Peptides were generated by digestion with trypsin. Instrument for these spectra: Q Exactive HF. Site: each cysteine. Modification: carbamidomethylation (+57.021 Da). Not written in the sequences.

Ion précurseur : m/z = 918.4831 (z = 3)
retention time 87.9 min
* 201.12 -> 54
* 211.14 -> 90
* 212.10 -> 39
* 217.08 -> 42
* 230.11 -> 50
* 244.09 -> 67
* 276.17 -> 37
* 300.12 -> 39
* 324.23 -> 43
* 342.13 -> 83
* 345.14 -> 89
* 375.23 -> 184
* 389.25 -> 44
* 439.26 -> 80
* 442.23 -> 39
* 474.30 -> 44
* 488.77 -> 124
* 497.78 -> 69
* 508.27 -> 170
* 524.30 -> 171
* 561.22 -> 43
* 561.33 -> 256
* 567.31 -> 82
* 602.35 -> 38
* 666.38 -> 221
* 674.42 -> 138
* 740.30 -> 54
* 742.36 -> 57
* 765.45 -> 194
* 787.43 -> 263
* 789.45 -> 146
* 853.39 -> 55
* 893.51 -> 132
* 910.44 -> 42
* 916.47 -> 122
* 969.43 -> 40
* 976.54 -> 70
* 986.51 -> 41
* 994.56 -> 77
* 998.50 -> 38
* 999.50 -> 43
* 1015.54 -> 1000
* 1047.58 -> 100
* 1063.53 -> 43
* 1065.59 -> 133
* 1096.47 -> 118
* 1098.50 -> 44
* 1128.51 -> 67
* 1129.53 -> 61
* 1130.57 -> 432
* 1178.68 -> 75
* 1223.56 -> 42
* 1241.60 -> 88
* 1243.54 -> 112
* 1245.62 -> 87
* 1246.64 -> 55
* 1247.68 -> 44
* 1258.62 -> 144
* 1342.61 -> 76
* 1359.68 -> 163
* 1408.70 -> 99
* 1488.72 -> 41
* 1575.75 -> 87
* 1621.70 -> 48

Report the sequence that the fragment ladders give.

With a charge of 3+, the precursor at m/z 918.4831 amounts to 2752.427 Da as a neutral molecule.

From the C-terminus, the y series, with water plus one proton (19.018) as its origin:
y(n) 375.23: +356.21 = an unassigned stretch
y(n) 474.30: +99.07 = V
y(n) 561.33: +87.03 = S
y(n) 674.42: +113.09 = L/I
y(n) 789.45: +115.03 = D
y(n) 1015.54: +226.09 = possibly E + P (order not shown)
y(n) 1130.57: +115.03 = D
y(n) 1258.62: +128.05 = Q
y(n) 1359.68: +101.06 = T
y(n) 1488.72: +129.04 = E
y(n) 1575.75: +87.03 = S
From the final y ion to the full peptide (MH+): 1177.68 = an unassigned stretch

b ladder as read from the N-terminus, with a proton (1.007) as the base:
b2 211.14: +210.13 = possibly L/I + P (order not shown)
b3 324.23: +113.09 = L/I
b4 439.26: +115.03 = D
b5 567.31: +128.05 = Q
b6 666.38: +99.07 = V
b7 765.45: +99.07 = V
b8 893.51: +128.06 = Q
b9 994.56: +101.05 = T
b10 1065.59: +71.03 = A
b11 1178.68: +113.09 = L/I

What the steps support is <210.13>LDQVVQTALSETQD<226.09>DLSV<356.21>; they leave the rest open. L = Leu or Ile.

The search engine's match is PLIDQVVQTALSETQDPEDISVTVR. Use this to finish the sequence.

210.13: PL, 210.137 by calculation
226.09: PE, 226.095 by calculation
356.21: TVR, 356.217 by calculation
The peptide's calculated mass is 2752.413 Da.

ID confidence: 0.99
Peak assignments:
* 375.23 = y3+
* 474.30 = y4+
* 561.33 = y5+
* 674.42 = y6+
* 789.45 = y7+
* 1015.54 = y9+
* 508.27 = y9++
* 1130.57 = y10+
* 1258.62 = y11+
* 1359.68 = y12+
* 1488.72 = y13+
* 1575.75 = y14+
* 211.14 = b2+
* 324.23 = b3+
* 439.26 = b4+
* 567.31 = b5+
* 666.38 = b6+
* 765.45 = b7+
* 893.51 = b8+
* 994.56 = b9+
* 1065.59 = b10+
* 1178.68 = b11+
* 1241.60 = y11-NH3+
* 976.54 = b9-H2O+
* 1047.58 = b10-H2O+
* 201.12 = int LS
* 212.10 = int QT-H2O
* 217.08 = int SE
* 230.11 = int QT
* 244.09 = int DQ
* 342.13 = int DPE
* 345.14 = int TQD
* 442.23 = int DQVV